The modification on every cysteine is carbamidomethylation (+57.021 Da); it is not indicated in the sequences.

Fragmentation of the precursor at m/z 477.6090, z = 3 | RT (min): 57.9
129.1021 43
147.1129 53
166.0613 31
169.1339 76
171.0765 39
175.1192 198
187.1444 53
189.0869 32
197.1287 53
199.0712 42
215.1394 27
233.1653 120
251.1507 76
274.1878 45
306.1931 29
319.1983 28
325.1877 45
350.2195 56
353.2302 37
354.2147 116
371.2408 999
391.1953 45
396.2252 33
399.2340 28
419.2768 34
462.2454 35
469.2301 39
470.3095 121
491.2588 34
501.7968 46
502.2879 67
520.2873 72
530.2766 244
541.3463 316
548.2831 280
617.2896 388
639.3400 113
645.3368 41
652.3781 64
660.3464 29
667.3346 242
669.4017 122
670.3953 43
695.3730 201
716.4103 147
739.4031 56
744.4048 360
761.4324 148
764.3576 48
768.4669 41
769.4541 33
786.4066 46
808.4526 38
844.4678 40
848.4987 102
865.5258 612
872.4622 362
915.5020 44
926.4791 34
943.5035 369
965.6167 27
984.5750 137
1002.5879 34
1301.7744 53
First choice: ESVIHPVQAVPVR
Confidence: high
Modifications: none; Chemical formula: C64H107N19O18; Monoisotopic mass: 1429.8041 Da; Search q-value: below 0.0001; Residues the ladder does not order: S2-I4
Ion assignments:
* 175.12 = y1
* 274.19 = y2
* 371.24 = y3
* 470.31 = y4
* 541.35 = y5
* 669.40 = y6
* 768.47 = y7
* 865.53 = y8
* 1002.59 = y9
* 501.80 = y9++
* 1301.77 = y12
* 353.23 = y3-H2O
* 354.21 = y3-NH3
* 652.38 = y6-NH3
* 848.50 = y8-NH3
* 199.07 = b2-H2O
* 548.28 = b5-H2O
* 645.34 = b6-H2O
* 744.40 = b7-H2O
* 872.46 = b8-H2O
* 943.50 = b9-H2O
* 189.09 = a2
* 169.13 = internal PV-CO
* 197.13 = internal PV
* 251.15 = internal IH
* 325.19 = internal PVQ
* 350.22 = internal VIH
* 396.23 = internal PVQA
* 462.25 = internal HPVQ

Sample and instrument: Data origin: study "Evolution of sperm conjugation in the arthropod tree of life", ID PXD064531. Sample details: organism: Cuerna striata; material: spermatostyles (pooled from several males); extract: SDS-PAGE gel slice, in-gel tryptic digest; fraction: gel slice 2. Protein digestion was performed with trypsin. Instrument = Orbitrap Fusion Lumos.